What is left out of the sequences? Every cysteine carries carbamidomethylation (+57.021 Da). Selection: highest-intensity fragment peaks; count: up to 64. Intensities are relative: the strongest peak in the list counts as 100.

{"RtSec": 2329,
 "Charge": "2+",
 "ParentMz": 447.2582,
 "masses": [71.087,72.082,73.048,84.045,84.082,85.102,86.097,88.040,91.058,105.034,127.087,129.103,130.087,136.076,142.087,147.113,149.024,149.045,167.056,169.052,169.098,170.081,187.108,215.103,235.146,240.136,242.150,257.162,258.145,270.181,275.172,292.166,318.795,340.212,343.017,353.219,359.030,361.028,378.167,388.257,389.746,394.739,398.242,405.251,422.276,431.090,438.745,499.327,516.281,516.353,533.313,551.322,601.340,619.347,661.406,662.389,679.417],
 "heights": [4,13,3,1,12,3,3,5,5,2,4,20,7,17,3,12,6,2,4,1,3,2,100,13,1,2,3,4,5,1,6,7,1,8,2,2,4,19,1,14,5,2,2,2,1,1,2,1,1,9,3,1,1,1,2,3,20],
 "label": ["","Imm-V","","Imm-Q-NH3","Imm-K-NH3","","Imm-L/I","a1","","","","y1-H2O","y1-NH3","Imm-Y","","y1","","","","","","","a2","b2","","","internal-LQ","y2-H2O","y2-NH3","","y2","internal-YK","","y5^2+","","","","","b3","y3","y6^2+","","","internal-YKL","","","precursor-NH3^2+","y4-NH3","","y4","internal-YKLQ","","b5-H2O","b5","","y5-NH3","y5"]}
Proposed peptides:
1. DVYKLQK	almost certain
PTMs: none | Chemical formula: C41H68N10O12 | Theoretical neutral mass: 892.5018 Da | Intensity explained: 78% | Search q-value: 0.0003 | Order not fixed by the main ion series: none

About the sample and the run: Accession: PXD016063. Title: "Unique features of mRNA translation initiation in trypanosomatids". Species in the dataset: Leishmania tarentolae and Trypanosoma cruzi strain CL Brener. The protease used was trypsin. Source instrument: Q Exactive.